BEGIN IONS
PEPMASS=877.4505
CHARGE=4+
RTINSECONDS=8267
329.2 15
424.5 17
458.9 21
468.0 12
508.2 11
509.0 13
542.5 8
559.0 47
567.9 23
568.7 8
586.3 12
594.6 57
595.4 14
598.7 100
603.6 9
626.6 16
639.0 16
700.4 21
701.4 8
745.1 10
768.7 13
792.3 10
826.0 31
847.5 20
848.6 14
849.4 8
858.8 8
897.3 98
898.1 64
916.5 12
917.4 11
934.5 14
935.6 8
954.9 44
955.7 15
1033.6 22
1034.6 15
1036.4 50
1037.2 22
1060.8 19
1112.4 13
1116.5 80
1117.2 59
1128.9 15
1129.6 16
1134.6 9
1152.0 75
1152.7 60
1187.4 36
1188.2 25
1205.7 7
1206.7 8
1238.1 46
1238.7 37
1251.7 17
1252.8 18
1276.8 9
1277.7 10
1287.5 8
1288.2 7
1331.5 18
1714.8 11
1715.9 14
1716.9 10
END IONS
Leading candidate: (tmt)-VPC(cam)NFSVTAAC(cam)YDPSK(tmt)PQTQMQLIHR
Match confidence: 0.99
Molecular formula: C147[13C]8H246N40[15N]2O44S3
Calculated mass: 3505.7674 Da
Bond coverage: 13 of 25
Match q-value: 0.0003
Source protein: Lariat debranching enzyme (DBR1, Q9UK59)
Position in protein: 337-362
Protein's organism: Homo sapiens
Precursor neutral mass: 3505.773 Da
Residues the ladder does not order: P2-C3, P14-K16, P17-R26
Peaks accounted for:
ion	m/z
b1	329.2
b5^2+	424.5
b6^2+	468.0
b8^2+	567.9
b3	586.3
y13^3+	598.7
y10^2+	626.6
b10^2+	639.0
b4	700.4
b4 isotope	701.4
b5	847.5
b5 isotope	848.6
y20^3+	858.8
y13^2+	897.3
b6-H2O	916.5
b6	934.5
b6 isotope	935.6
y14^2+	954.9
b7	1033.6
b7 isotope	1034.6
y15^2+	1036.4
y16^2+	1116.5
b16^2+	1128.9
b8	1134.6
y17^2+	1152.0
y18^2+	1187.4
b9	1205.7
y19^2+	1238.1
y10	1251.7
b10	1276.8
y20^2+	1287.5
b13	1714.8

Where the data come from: Sampled organism(s): Homo sapiens. Sample conditions: run type: fraction series; strain: Jurkat; material: cells; health: T-cell acute lymphoblastic leukemia cell line; time: 4 hours; tmt channels: vehicle (DMSO) x3, ALV1 1 µM, ALV2 1 µM; fraction: 13. The sample was digested using trypsin. Acquisition details: instrument Orbitrap Fusion Lumos, fragmentation CID. Fragment tolerance: 0.5 m/z.